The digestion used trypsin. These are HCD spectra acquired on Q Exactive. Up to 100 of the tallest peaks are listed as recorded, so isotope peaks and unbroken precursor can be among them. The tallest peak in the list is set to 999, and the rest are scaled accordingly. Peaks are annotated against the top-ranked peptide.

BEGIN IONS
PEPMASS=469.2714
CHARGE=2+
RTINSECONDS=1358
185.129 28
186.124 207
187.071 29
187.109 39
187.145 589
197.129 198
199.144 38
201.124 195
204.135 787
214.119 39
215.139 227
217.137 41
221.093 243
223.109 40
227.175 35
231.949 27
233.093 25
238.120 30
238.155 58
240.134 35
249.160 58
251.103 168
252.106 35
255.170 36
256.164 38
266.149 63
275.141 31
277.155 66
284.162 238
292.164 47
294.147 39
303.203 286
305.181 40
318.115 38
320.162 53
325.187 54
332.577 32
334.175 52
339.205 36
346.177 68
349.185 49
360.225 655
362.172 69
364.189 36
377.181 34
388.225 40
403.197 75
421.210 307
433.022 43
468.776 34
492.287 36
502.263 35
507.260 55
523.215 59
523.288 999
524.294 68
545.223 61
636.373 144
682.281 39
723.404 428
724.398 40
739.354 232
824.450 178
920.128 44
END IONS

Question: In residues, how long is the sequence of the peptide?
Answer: Length: 9 residues.

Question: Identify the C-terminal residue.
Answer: Lysine (K).

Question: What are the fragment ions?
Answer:
y2 +GK	204.135
y3 +V	303.203
y4 +G	360.225
y5 +Y	523.288
y6 +I	636.373
y7 +S	723.404
y8 +T	824.450
b2 +LT	215.139
y2-H2O	186.124
y2-NH3	187.109
b2-H2O	197.129
b3-H2O	284.162
a2	187.145
int(SI)	201.124
int(GVG)	214.119
int(YG)	221.093
int(IY-CO)	249.160
int(IY)	277.155
int(YGV)	320.162
int(IYG)	334.175
int(SIY-H2O)	346.177
int(SIY)	364.189
int(YGVG)	377.181
int(SIYG)	421.210
y5 isotope	524.294

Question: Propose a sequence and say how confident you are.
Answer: LTSIYGVGK
Certainty: 0.99

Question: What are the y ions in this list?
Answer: y2, y3, y4, y5, y6, y7 and y8.